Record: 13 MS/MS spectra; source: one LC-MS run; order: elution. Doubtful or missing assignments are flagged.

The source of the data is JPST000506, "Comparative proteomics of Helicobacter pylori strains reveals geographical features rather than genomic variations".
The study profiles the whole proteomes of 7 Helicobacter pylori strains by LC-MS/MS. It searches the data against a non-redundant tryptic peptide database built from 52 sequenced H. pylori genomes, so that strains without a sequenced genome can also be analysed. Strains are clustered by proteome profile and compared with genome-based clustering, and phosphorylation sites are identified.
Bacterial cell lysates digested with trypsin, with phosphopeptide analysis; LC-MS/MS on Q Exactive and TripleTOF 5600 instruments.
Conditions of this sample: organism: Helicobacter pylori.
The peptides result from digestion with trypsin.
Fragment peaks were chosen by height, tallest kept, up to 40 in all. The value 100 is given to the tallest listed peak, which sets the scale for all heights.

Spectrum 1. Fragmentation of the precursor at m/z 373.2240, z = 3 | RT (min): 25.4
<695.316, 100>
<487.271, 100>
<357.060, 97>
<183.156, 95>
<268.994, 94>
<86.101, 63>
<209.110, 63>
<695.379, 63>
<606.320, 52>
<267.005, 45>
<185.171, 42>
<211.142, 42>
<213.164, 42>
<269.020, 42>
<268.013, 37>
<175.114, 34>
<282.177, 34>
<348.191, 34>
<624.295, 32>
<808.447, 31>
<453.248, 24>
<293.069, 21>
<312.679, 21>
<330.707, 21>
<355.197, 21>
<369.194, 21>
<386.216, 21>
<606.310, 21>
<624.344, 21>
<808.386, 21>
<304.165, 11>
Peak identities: {"213.164": "b2", "348.191": "y6²⁺", "369.194": "y3-NH3", "386.216": "y3", "453.248": "y8²⁺", "487.271": "y4", "606.310": "y5-H2O", "808.447": "y7"}
ID: VLPLAHTNPR
Confidence: 70%

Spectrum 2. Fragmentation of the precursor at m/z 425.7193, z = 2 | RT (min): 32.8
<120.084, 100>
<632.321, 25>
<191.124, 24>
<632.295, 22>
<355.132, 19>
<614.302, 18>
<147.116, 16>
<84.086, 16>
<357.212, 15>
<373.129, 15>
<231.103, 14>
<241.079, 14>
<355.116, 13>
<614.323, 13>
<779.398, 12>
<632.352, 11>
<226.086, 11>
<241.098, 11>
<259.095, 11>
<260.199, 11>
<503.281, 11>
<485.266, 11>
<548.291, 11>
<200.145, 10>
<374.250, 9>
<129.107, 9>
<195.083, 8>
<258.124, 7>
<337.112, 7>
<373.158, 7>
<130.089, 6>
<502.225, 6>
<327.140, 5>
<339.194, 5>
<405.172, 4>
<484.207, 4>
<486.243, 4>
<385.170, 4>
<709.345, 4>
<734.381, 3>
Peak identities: {"130.089": "y1-NH3", "260.199": "y2", "357.212": "y3-NH3", "485.266": "y4-H2O", "503.281": "y4", "614.323": "y5-H2O", "632.321": "y5", "779.398": "y6"}
ID: AFEENLK
Confidence: 70%
Runners-up: AFENELK, 15%
More than one peptide fits the precursor and some of the fragments.

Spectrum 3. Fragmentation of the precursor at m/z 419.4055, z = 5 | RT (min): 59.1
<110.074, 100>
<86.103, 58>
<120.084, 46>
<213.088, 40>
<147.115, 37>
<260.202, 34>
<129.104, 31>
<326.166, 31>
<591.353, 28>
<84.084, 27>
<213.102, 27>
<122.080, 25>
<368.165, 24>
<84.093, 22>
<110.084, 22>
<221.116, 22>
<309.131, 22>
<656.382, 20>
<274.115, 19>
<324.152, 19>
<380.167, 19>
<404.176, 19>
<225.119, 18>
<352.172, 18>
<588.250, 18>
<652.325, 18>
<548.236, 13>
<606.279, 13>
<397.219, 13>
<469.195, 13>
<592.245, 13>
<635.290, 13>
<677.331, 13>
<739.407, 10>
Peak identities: -
ID: no confident match

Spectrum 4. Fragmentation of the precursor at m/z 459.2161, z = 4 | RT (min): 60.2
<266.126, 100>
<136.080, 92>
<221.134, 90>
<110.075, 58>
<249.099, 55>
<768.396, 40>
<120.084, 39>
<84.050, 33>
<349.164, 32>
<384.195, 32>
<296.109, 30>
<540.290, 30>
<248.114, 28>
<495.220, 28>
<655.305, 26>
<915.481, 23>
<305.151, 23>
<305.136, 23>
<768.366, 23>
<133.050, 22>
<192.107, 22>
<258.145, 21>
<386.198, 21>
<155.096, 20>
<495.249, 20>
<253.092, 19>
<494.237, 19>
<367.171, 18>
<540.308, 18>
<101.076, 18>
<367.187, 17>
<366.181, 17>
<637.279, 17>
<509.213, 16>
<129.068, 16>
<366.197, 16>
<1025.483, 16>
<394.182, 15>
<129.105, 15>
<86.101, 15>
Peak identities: {"248.114": "b2-H2O", "249.099": "b2-NH3", "258.145": "y2-NH3", "266.126": "b2", "349.164": "b3-H2O", "367.171": "b3", "386.198": "y3-NH3", "394.182": "int(HQQ)", "494.237": "int(LDHQ)", "509.213": "int(DHQQ)", "540.290": "y4", "655.305": "y5", "768.396": "y6", "915.481": "y7"}
ID: HQTQC(cam)YTFLDHQQK
Confidence: 85%
Runners-up: HQTKC(cam)YTFLDHQQK, 5%
More than one peptide fits the precursor and some of the fragments.
Molecular formula: C79H116N24O25S; Mass error: +4.8 ppm; Cleavages seen: 6 of 13

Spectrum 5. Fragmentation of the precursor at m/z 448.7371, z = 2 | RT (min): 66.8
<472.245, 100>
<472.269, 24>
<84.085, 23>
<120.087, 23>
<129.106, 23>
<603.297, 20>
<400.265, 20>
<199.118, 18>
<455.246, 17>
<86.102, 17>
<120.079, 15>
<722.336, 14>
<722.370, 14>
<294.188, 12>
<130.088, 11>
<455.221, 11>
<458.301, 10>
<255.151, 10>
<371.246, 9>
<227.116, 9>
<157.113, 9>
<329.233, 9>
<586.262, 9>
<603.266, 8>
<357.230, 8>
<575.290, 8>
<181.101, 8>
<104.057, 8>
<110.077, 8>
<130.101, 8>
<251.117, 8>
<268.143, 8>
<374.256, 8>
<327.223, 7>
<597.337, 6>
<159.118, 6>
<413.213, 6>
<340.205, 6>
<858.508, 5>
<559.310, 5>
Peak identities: -
ID: no confident match

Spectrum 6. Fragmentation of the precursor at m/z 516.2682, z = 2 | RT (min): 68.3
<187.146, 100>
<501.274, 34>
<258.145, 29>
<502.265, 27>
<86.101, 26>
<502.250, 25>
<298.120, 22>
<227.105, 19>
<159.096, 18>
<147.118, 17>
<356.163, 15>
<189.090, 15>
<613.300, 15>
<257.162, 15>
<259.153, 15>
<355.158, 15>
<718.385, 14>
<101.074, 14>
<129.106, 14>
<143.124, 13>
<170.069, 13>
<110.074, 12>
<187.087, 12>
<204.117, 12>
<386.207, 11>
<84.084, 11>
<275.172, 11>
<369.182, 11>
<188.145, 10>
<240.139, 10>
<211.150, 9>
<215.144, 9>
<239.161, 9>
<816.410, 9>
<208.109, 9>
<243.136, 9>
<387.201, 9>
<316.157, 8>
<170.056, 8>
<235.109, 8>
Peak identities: {"189.090": "a2", "718.385": "y6"}
ID: SEPLETLDK
Confidence: 55%
Runners-up: SGIELEQQK, 5%
More than one peptide fits the precursor and some of the fragments.

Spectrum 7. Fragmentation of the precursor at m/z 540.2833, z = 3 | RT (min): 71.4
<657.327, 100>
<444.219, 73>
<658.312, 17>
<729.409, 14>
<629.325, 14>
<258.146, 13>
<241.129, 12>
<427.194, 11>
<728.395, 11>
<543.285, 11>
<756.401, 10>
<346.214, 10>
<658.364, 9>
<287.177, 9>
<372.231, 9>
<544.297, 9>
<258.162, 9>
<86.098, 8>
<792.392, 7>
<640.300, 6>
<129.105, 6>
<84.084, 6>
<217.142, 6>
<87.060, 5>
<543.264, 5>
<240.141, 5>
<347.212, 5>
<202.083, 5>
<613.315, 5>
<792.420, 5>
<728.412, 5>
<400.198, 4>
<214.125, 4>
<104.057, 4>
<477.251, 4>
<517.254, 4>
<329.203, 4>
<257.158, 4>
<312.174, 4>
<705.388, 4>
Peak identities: {"86.098": "Imm-L/I", "202.083": "int(SGG)", "241.129": "b2-NH3", "258.146": "y2-NH3", "346.214": "y3", "427.194": "b4-NH3", "444.219": "b4", "477.251": "y4", "543.285": "b5", "640.300": "b6-NH3", "657.327": "b6", "756.401": "b7"}
ID: TRADVNVASGGLMAQK isolated at M+1
Confidence: 90%
Molecular formula: C66H116N22O23S; Cleavages seen: 6 of 15

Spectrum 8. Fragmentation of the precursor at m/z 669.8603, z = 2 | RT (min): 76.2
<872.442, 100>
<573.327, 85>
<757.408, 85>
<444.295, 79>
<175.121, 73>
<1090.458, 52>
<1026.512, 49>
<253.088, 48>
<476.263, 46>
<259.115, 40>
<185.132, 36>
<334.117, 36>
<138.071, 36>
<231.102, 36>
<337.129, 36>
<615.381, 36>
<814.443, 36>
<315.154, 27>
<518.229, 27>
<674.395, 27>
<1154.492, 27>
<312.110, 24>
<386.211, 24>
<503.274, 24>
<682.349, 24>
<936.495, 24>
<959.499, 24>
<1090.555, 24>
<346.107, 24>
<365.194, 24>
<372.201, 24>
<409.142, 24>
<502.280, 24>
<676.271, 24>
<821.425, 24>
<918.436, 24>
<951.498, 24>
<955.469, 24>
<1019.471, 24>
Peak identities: -
ID: unidentified

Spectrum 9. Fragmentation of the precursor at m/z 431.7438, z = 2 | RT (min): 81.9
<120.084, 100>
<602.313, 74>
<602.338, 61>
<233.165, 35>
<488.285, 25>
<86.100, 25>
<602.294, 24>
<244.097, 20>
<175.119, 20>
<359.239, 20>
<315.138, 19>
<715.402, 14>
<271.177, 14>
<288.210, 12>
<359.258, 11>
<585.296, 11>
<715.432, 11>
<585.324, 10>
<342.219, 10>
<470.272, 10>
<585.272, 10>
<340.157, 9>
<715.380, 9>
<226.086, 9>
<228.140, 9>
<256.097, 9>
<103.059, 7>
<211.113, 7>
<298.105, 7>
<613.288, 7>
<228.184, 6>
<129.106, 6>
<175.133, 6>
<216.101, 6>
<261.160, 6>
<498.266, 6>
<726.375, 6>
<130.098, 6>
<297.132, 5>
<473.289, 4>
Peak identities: {"175.119": "y1", "233.165": "a2", "261.160": "b2", "271.177": "y2-NH3", "342.219": "y3-NH3", "359.239": "y3", "470.272": "y4-H2O", "488.285": "y4", "585.296": "y5-NH3", "715.402": "y6"}
ID: FLNEALR
Confidence: 85%
Molecular formula: C39H63N11O11; Mass error: +2.5 ppm; Cleavages seen: 5 of 6; Protein's organism: Helicobacter pylori

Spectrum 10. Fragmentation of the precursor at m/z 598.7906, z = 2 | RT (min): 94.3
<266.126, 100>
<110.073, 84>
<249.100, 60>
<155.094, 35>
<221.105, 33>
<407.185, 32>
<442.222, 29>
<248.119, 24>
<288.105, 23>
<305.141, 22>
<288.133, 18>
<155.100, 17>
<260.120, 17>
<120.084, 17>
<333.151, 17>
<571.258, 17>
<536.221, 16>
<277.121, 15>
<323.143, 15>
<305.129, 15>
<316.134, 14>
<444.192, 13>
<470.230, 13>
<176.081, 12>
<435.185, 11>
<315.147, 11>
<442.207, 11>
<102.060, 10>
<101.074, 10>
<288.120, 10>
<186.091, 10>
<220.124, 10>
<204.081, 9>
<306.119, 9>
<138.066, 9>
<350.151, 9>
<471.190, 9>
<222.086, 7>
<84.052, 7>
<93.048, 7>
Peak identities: -
ID: not identified

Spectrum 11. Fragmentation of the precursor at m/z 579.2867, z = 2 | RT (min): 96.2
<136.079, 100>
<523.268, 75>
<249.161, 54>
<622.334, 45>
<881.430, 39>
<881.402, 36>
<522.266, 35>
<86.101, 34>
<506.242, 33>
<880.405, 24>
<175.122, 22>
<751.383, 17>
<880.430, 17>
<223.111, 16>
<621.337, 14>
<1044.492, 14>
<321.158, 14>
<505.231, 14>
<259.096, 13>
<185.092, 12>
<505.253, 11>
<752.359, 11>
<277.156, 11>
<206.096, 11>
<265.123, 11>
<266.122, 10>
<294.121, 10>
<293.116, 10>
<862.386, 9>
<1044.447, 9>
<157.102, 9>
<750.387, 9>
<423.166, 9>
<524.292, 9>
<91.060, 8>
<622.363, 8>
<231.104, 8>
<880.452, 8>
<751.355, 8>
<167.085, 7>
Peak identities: -
ID: not identified

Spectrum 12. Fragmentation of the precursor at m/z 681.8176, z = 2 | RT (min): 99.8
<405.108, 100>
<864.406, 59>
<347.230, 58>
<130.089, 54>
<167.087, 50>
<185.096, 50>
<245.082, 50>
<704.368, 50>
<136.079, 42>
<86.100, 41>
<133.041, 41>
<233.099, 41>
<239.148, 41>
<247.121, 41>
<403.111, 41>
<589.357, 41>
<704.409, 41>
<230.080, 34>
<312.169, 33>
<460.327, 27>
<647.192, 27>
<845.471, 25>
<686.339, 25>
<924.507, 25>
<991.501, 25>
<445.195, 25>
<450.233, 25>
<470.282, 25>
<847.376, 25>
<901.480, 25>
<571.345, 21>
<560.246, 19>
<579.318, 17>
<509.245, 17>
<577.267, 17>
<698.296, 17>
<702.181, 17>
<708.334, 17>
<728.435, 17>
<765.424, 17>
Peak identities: -
ID: unknown

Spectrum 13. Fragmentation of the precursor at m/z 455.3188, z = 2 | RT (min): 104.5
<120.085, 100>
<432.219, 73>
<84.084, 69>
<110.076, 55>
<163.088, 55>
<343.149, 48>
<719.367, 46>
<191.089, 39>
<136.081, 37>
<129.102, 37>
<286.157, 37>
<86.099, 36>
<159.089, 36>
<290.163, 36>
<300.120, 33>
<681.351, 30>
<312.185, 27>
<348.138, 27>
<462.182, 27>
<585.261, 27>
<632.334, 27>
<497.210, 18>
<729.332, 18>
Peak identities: -
ID: no reliable match